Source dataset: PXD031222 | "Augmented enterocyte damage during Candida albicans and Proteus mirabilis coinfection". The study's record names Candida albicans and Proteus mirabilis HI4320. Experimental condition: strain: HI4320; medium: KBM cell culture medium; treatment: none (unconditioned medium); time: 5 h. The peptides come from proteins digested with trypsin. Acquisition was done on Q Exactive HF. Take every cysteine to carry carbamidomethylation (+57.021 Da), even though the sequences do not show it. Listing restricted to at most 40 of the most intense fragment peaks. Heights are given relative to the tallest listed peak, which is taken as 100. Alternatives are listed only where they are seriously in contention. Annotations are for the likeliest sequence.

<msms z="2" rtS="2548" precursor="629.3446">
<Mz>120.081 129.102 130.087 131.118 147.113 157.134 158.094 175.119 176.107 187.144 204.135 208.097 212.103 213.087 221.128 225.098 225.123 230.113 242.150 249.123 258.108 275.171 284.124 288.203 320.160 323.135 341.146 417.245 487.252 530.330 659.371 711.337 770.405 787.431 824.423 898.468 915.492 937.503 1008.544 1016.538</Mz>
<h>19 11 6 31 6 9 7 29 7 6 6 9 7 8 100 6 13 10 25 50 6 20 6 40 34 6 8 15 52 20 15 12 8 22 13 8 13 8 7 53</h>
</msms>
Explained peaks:
  175.12 y1 +R
  288.20 y2 +I
  417.25 y3 +E
  530.33 y4 +I
  659.37 y5 +E
  787.43 y6 +Q
  915.49 y7 +Q
  1016.54 y8 +T
  242.15 b2 +IQ
  158.09 y1-NH3
  770.41 y6-NH3
  898.47 y7-NH3
  225.12 b2-NH3
  711.34 b6-NH3
  212.10 int(QT-H2O)
  230.11 int(QT)
  258.11 int(QE)
Plausible peptides: {"IQTQQEIEIR": "99%"}
Mods: none
Formula: C53H92N16O19
Calculated mass: 1256.6725 Da
Bond coverage: 8 of 9
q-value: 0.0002
Protein match: Membrane protein (PMI2647, B4EY15)
Taxon: Proteus mirabilis
Neutral mass: 1256.675 Da